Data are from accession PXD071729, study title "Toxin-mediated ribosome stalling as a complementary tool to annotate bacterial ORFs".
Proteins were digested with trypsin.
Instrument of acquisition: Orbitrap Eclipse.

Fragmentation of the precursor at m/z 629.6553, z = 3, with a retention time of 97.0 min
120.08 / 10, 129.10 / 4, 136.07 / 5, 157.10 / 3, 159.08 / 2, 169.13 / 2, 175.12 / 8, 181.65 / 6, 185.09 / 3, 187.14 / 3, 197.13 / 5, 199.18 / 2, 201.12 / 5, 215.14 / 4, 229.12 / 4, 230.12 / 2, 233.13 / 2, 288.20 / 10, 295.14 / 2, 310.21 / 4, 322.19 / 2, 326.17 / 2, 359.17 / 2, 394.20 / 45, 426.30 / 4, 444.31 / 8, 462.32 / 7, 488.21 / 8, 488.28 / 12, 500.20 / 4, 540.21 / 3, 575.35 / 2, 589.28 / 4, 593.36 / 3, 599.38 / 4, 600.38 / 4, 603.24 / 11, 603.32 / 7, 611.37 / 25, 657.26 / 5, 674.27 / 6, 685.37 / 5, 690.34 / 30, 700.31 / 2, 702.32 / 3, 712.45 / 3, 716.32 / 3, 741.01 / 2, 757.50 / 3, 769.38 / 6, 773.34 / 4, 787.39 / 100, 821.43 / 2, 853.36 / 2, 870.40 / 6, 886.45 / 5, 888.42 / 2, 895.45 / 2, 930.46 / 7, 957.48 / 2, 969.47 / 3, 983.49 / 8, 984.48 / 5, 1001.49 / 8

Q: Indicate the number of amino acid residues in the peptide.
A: It contains 17 residues.

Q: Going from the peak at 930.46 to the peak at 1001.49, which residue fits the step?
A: The separation is 71.03, consistent with alanine (A) at residue mass 71.04.

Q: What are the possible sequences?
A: LTLPFNEDAVPSDAELR (0.99)

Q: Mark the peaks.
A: 787.39 y7, 394.20 y7++, 690.34 y6, 488.28 y4, 603.24 int PFNED, 120.08 immonium F, 288.20 y2, 175.12 y1, 1001.49 b9, 488.21 int PFNE, 930.46 b8, 674.27 int PFNEDA, 769.38 y7-H2O, 984.48 b9-NH3, 197.13 b2-H2O, 310.21 b3-H2O, 500.20 int PSDAE, 215.14 b2, 157.10 int PS-CO, 187.14 a2, 185.09 int PS, 359.17 int PFN

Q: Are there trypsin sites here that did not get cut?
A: Missed cleavages: none.

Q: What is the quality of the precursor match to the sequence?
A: The m/z calculates to 629.6547, so the error is +1.0 ppm.